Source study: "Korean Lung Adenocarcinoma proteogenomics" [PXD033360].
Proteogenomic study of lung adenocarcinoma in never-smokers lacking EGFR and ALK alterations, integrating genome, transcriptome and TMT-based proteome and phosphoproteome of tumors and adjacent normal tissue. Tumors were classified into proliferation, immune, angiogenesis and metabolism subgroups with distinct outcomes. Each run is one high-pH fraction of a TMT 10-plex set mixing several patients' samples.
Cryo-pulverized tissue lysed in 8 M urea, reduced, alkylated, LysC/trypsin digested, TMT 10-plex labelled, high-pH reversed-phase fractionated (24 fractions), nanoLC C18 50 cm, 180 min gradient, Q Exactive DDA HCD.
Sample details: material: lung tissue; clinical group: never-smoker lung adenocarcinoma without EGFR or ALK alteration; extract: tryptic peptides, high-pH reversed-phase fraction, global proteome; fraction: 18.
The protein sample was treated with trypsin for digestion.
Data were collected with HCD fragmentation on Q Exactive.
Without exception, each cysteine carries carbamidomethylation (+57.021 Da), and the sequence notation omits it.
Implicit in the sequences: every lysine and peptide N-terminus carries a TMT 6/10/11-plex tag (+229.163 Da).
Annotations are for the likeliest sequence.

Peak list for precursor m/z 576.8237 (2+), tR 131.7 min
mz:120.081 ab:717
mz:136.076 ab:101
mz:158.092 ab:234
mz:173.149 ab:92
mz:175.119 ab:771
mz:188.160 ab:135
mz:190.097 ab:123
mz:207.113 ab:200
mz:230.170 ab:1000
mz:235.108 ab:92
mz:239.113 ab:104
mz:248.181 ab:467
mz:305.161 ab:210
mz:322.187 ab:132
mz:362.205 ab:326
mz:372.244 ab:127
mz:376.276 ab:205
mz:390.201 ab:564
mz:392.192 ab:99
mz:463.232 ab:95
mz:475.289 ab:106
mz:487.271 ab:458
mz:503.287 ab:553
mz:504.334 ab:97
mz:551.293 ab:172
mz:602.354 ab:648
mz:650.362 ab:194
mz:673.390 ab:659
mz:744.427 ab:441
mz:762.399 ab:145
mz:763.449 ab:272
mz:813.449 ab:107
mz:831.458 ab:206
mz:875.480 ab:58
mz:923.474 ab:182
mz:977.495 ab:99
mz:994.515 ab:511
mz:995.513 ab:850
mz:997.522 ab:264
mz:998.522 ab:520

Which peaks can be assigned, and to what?
175.119 is y(1) +R; 322.187 is y(2) +F; 551.293 is y(5) +AAS; 650.362 is y(6) +V; 763.449 is y(7) +L; 390.201 is b(1) +C; 503.287 is b(2) +L; 602.354 is b(3) +V; 673.390 is b(4) +A; 744.427 is b(5) +A; 831.458 is b(6) +S; 158.092 is y(1)-NH3; 305.161 is y(2)-NH3; 392.192 is y(3)-NH3; 463.232 is y(4)-NH3; 813.449 is b(6)-H2O; 362.205 is a(1); 475.289 is a(2); 207.113 is int SF-CO; 235.108 is int SF; 120.081 is immonium F; 230.170 is tag ion

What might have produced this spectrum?
CLVAASFR
Certainty: very strong, 99%

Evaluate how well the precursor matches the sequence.
Calculated m/z: 576.8235; error: +0.4 ppm.

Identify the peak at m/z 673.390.
Peak m/z 673.390 -> b(4): the first 4 residues (CLVA), charge 1+.